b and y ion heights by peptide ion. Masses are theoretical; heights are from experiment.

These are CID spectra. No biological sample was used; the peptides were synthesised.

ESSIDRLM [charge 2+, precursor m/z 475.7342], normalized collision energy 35
150.058|0.220 <y_1+>
217.082|0.040 <b_2+>
263.142|0.150 <y_2+>
267.639|0.010 <y_4++>
304.114|0.010 <b_3+>
324.181|0.040 <y_5++>
344.667|0.010 <b_6++>
367.697|0.100 <y_6++>
401.209|0.040 <b_7++>
411.213|0.040 <y_7++>
417.198|0.030 <b_4+>
419.243|0.260 <y_3+>
534.270|1.000 <y_4+>
647.354|0.100 <y_5+>
688.326|0.020 <b_6+>
734.387|0.130 <y_6+>
801.410|0.100 <b_7+>

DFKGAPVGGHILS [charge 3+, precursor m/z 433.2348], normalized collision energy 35
219.134|0.030 <y_2+>
235.142|0.020 <y_4++>
263.103|0.020 <b_2+>
292.164|0.120 <y_6++>
308.658|0.790 <b_6++>
358.192|0.430 <b_7++>
386.703|0.080 <b_8++>
390.224|0.140 <y_8++>
391.198|0.060 <b_3+>
415.214|0.200 <b_9++>
469.277|0.010 <y_4+>
483.743|0.050 <b_10++>
518.301|0.060 <y_11++>
519.256|0.160 <b_5+>
526.298|0.080 <y_5+>
540.285|0.250 <b_11++>
583.320|0.770 <y_6+>
596.827|1.000 <b_12++>
616.309|0.140 <b_6+>
682.388|0.050 <y_7+>
715.377|0.070 <b_7+>

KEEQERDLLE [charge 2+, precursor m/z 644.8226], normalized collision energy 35
258.145|0.050 <b_2+>
261.145|0.050 <y_2+>
374.229|0.020 <y_3+>
387.187|0.040 <b_3+>
400.698|0.020 <b_6++>
458.212|0.160 <b_7++>
489.255|0.010 <y_4+>
515.246|0.330 <b_4+>
516.254|0.030 <y_8++>
571.296|1.000 <b_9++>
580.775|0.090 <y_9++>
774.399|0.070 <y_6+>
800.390|0.050 <b_6+>
902.458|0.170 <y_7+>
915.417|0.180 <b_7+>
1028.501|0.100 <b_8+>
1031.500|0.270 <y_8+>
1141.585|0.060 <b_9+>
1160.543|0.350 <y_9+>

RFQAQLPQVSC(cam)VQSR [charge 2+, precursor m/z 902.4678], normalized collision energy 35
304.177|0.015 <b_2+>
390.210|0.030 <y_3+>
432.235|0.076 <b_3+>
485.267|0.045 <b_8++>
489.278|0.045 <y_4+>
503.272|0.091 <b_4+>
534.801|0.076 <b_9++>
578.317|0.045 <b_10++>
587.306|0.030 <y_10++>
631.331|0.273 <b_5+>
649.309|0.061 <y_5+>
651.335|0.030 <y_11++>
658.332|0.061 <b_11++>
686.854|0.030 <y_12++>
707.867|0.045 <b_12++>
736.341|0.182 <y_6+>
744.415|0.773 <b_6+>
771.896|0.076 <b_13++>
815.412|0.121 <b_14++>
824.417|0.061 <y_14++>
835.409|0.106 <y_7+>
841.468|0.121 <b_7+>
963.468|0.030 <y_8+>
969.526|0.182 <b_8+>
1060.520|1.000 <y_9+>
1068.595|0.394 <b_9+>
1155.627|0.242 <b_10+>
1173.604|0.303 <y_10+>
1301.663|0.091 <y_11+>
1315.658|0.091 <b_11+>
1372.700|0.121 <y_12+>
1414.726|0.197 <b_12+>
1500.759|0.106 <y_13+>
1542.785|0.121 <b_13+>
1629.817|0.197 <b_14+>
1647.827|0.227 <y_14+>

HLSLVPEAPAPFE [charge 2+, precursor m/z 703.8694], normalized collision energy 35
295.129|0.020 <y_2+>
392.182|0.220 <y_3+>
451.266|0.020 <b_4+>
463.219|0.010 <y_4+>
508.282|0.010 <b_10++>
550.335|0.970 <b_5+>
556.809|0.040 <b_11++>
560.271|0.290 <y_5+>
630.343|0.140 <b_12++>
631.309|0.160 <y_6+>
647.388|0.040 <b_6+>
776.430|0.100 <b_7+>
847.467|0.300 <b_8+>
857.404|1.000 <y_8+>
956.472|0.030 <y_9+>
1015.557|0.390 <b_10+>
1259.678|0.020 <b_12+>

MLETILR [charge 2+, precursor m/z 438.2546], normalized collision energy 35
175.119|0.030 <y_1+>
245.132|0.310 <b_2+>
288.203|0.080 <y_2+>
372.734|0.050 <y_6++>
374.174|0.110 <b_3+>
401.287|0.070 <y_3+>
475.222|0.030 <b_4+>
502.335|0.250 <y_4+>
588.306|0.030 <b_5+>
631.377|1.000 <y_5+>
701.390|0.020 <b_6+>
744.461|0.160 <y_6+>

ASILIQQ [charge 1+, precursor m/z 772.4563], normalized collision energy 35
272.160|0.060 <b_3+>
275.135|0.450 <y_2+>
385.245|0.450 <b_4+>
388.219|0.340 <y_3+>
498.329|0.920 <b_5+>
501.303|0.320 <y_4+>
614.387|0.220 <y_5+>
626.387|1.000 <b_6+>
701.419|0.010 <y_6+>

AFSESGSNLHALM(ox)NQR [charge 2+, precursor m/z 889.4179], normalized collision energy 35
417.220|0.174 <y_3+>
564.256|0.304 <y_4+>
600.301|0.043 <y_10++>
628.812|0.043 <y_11++>
666.273|0.043 <b_7+>
672.328|0.304 <y_12++>
677.340|0.478 <y_5+>
736.849|0.130 <y_13++>
748.377|1.000 <y_6+>
780.316|0.696 <b_8+>
853.899|0.130 <y_15++>
998.520|0.304 <y_8+>
1030.459|0.826 <b_10+>
1101.496|0.522 <b_11+>
1112.563|0.261 <y_9+>
1199.595|0.130 <y_10+>
1214.580|0.478 <b_12+>
1256.616|0.174 <y_11+>
1343.648|0.130 <y_12+>
1361.615|0.217 <b_13+>
1475.658|0.043 <b_14+>
1603.717|0.130 <b_15+>

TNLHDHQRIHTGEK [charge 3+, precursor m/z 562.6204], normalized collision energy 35
216.098|0.180 <b_2+>
329.182|0.030 <b_3+>
333.177|0.020 <y_3+>
420.738|0.050 <y_7++>
434.225|0.060 <y_4+>
466.241|0.060 <b_4+>
484.767|0.180 <y_8++>
501.747|0.060 <b_8++>
553.297|0.490 <y_9++>
571.283|0.010 <y_5+>
581.268|0.290 <b_5+>
610.810|0.340 <y_10++>
626.818|0.100 <b_10++>
677.342|0.030 <b_11++>
679.340|1.000 <y_11++>
684.367|0.050 <y_6+>
705.853|0.050 <b_12++>
718.327|0.060 <b_6+>
735.882|0.780 <y_12++>
770.374|0.670 <b_13++>
792.903|0.010 <y_13++>
846.385|0.020 <b_7+>
1105.586|0.020 <y_9+>
1115.570|0.020 <b_9+>

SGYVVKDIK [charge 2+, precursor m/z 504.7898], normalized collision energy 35
147.113|0.020 <y_1+>
260.197|0.530 <y_2+>
308.124|0.070 <b_3+>
375.224|0.060 <y_3+>
407.193|0.060 <b_4+>
431.737|0.070 <b_8++>
432.763|0.070 <y_7++>
461.274|0.050 <y_8++>
602.387|0.140 <y_5+>
634.356|0.040 <b_6+>
701.456|0.100 <y_6+>
749.383|1.000 <b_7+>
862.467|0.100 <b_8+>
864.519|0.020 <y_7+>

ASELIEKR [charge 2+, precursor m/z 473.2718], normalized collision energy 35
159.076|0.070 <b_2+>
175.119|0.180 <y_1+>
273.174|0.020 <y_4++>
288.119|0.180 <b_3+>
303.214|1.000 <y_2+>
329.716|0.270 <y_5++>
394.237|0.350 <y_6++>
401.203|0.220 <b_4+>
432.257|0.570 <y_3+>
437.753|0.600 <y_7++>
514.287|0.080 <b_5+>
545.341|0.840 <y_4+>
643.330|0.200 <b_6+>
658.425|0.540 <y_5+>
771.425|0.020 <b_7+>
787.467|0.190 <y_6+>
874.499|0.010 <y_7+>